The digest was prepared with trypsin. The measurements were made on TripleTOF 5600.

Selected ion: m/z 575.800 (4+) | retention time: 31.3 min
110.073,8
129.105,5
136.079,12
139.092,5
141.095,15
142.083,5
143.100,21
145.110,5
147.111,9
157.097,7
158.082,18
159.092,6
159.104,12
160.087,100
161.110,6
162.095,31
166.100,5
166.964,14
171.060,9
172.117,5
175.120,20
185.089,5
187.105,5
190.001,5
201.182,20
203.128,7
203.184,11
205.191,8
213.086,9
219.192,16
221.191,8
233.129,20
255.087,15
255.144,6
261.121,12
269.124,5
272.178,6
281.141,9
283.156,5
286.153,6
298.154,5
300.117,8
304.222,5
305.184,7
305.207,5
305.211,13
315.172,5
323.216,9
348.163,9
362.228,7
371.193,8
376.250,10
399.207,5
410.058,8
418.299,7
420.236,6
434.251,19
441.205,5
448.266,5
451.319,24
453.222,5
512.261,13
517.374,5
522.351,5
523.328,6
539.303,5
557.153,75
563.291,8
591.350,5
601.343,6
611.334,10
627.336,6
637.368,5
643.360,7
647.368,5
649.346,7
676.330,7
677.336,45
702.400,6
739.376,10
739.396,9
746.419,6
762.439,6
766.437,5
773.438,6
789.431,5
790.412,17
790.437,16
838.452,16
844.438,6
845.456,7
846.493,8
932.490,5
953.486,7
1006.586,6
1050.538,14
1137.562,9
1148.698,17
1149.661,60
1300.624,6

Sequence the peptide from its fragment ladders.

At charge 4+, a precursor m/z of 575.800 gives a neutral mass of 2299.171 Da.

y ions, from the C-terminus, starting at water plus a proton (19.018):
y1 175.120: +156.102 = R
y 512.261: +337.141 = a stretch that the mass alone does not identify
y 611.334: +99.073 = V
y 739.376: +128.042 = Q
y 838.452: +99.076 = V
y 953.486: +115.034 = D
y 1050.538: +97.052 = P
y 1137.562: +87.024 = S
y 1300.624: +163.062 = Y
From the last y ion up to MH+: 999.55 = a stretch that the mass alone does not identify

Stepping through the b ions from the N-terminus, beginning from a proton (1.007):
b1 434.251: +433.244 = E with the terminal +304.21
b2 563.291: +129.040 = E
b3 677.336: +114.045 = N
b4 790.437: +113.101 = L/I

From b 790.437, y 1300.624 and the neutral mass: 210.12 = tentatively L/I + P, order unknown

Partial sequence: [+304.2054]-EENL(210.12 Da)YSPDVQV(337.141 Da)R. L stands for leucine or isoleucine, which have the same mass.

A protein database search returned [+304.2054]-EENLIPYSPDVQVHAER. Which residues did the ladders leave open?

Gap 210.12 -> IP (210.137)
Gap 337.141 -> HAE (337.139)
The peptide's calculated mass is 2299.175 Da.

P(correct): 99%
Explained peaks: y1 at 175.12 | y4 at 512.26 | y5 at 611.33 | y6 at 739.38 | y7 at 838.45 | y8 at 953.49 | y9 at 1050.54 | y10 at 1137.56 | y11 at 1300.62 | b1 at 434.25 | b2 at 563.29 | b3 at 677.34 | b4 at 790.44 | y2-H2O at 286.15 | a3 at 649.35 | imm H at 110.07 | cleaved tag at 305.21